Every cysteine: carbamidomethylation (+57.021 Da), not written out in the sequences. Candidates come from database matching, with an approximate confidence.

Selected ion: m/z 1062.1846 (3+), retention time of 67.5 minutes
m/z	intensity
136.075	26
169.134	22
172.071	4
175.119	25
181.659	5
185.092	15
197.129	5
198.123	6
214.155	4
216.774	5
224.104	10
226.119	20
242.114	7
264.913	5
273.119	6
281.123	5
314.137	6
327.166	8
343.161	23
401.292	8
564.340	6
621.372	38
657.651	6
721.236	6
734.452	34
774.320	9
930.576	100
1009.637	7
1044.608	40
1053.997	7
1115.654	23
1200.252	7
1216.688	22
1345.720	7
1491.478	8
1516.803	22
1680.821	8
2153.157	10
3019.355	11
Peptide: GTTTPQTGSTSDTGNVYGNETANPVLGYLIR (90%)
Mods: none | Theoretical neutral mass: 3183.5320 Da | Error: -0.0 ppm | Matched intensity: 76% | Bonds covered: 10 of 30 | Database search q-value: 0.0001 | Order not shown by the fragments: G1-Y17, G18-E20, P24-V25
Labelled peaks: 136.075 -> Y immonium; 169.134 -> internal-PV-CO; 172.071 -> internal-GN; 175.119 -> y1; 197.129 -> internal-PV; 198.123 -> internal-PQ-CO; 226.119 -> internal-PQ; 242.114 -> b3-H2O; 273.119 -> internal-TGN; 327.166 -> internal-TPQ; 343.161 -> b4-H2O; 401.292 -> y3; 564.340 -> y4; 621.372 -> y5; 734.452 -> y6; 930.576 -> y8; 1044.608 -> y9; 1115.654 -> y10; 1216.688 -> y11; 1516.803 -> y14

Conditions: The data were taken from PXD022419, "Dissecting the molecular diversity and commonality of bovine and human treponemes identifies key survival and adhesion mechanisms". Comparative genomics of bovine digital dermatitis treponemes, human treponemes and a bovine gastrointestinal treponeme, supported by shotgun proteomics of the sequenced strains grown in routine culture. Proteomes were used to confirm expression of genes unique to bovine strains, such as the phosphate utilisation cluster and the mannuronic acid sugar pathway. Sample conditions: material: cell pellet. Digestion was done with trypsin. What were the spectra measured on? Q Exactive.